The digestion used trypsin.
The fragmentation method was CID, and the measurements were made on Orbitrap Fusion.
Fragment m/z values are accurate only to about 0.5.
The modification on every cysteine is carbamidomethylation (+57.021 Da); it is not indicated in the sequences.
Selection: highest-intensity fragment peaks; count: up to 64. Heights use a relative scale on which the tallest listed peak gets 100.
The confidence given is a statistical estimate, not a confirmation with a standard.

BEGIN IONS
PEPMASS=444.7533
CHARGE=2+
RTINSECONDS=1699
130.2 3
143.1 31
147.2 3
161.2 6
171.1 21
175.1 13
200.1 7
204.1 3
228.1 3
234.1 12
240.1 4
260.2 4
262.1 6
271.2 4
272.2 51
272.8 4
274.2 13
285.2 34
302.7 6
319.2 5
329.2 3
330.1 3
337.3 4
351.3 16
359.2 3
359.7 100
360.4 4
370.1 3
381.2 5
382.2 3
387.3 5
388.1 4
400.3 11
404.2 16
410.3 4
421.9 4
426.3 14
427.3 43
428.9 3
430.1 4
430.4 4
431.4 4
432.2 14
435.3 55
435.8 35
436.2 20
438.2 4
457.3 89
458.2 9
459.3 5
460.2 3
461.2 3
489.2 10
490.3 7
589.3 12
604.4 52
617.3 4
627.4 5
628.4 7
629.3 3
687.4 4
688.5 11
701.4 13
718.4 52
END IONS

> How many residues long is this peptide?
It has 8 residues.

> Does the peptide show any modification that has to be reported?
No, none to report.

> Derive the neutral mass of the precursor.
From (m/z − 1.00728) × 2 we get 887.492 Da.

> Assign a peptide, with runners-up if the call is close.
GINFGKPR
Chance of being right: 0.99

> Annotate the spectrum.
mz,ion
143.1,a2
171.1,b2
175.1,y1
272.2,y2
285.2,b3
359.7,y6²⁺
400.3,y3
404.2,a4
432.2,b4
435.3,prec-H2O²⁺
457.3,y4
458.2,y4 13C
461.2,a5
489.2,b5
604.4,y5
617.3,b6
701.4,y6-NH3
718.4,y6

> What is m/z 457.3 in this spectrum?
The ion y4 accounts for m/z 457.3: the last 4 residues (GKPR), charge 1+.

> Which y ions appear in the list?
y1, y2, y3, y4, y5 and y6.

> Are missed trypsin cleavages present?
No.